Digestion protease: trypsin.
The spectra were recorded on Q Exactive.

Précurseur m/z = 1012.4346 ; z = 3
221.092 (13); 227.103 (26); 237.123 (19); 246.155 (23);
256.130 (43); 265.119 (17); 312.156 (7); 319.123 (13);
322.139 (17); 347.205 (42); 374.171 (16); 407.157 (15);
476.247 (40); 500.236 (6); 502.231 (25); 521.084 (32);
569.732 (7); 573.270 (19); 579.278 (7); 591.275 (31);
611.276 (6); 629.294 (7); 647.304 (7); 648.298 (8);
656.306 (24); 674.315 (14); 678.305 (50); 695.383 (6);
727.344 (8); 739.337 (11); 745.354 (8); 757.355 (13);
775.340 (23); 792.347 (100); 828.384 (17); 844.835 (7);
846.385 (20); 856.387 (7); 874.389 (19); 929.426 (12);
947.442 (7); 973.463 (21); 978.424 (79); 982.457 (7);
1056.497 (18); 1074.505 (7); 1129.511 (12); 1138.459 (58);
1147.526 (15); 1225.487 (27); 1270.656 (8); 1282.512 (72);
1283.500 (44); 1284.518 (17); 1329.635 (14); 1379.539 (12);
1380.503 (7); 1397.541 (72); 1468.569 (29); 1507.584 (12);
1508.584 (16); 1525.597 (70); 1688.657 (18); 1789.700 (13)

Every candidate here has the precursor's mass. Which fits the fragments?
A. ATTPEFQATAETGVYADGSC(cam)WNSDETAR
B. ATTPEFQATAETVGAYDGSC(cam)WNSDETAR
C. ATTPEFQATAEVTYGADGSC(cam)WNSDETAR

C
Ion matches (b and y): 18 for A, 19 for B and 21 for C.

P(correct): 0.99
Ions assigned: 792.347 is y(7), 978.424 is y(8), 1282.512 is y(11), 1397.541 is y(12), 1525.597 is y(14), 1138.459 is y(9), 678.305 is y(6), 256.130 is b(3)-H2O, 347.205 is y(3), 476.247 is y(4), 591.275 is y(5), 1468.569 is y(13), 1225.487 is y(10), 227.103 is int(PE), 502.231 is int(PEFQ), 246.155 is y(2), 237.123 is int(TY-CO), 573.270 is y(5)-H2O, 1688.657 is y(15), 265.119 is int(TY), 322.139 is int(TYG), 828.384 is b(8)-H2O, 374.171 is int(PEF), 1508.584 is y(14)-NH3, 1147.526 is b(11), 407.157 is int(YGAD), 1329.635 is b(13)-H2O, 674.315 is int(PEFQAT), 757.355 is b(7)-H2O, 221.092 is int(YG), 1789.700 is y(16), 1129.511 is b(11)-H2O, 1379.539 is y(12)-H2O, 1507.584 is y(14)-H2O, 929.426 is b(9)-H2O, 629.294 is b(6)-H2O, 1380.503 is y(12)-NH3, 569.732 is y(9)(2+), 947.442 is b(9), 647.304 is b(6), 844.835 is y(15)(2+), 500.236 is b(5)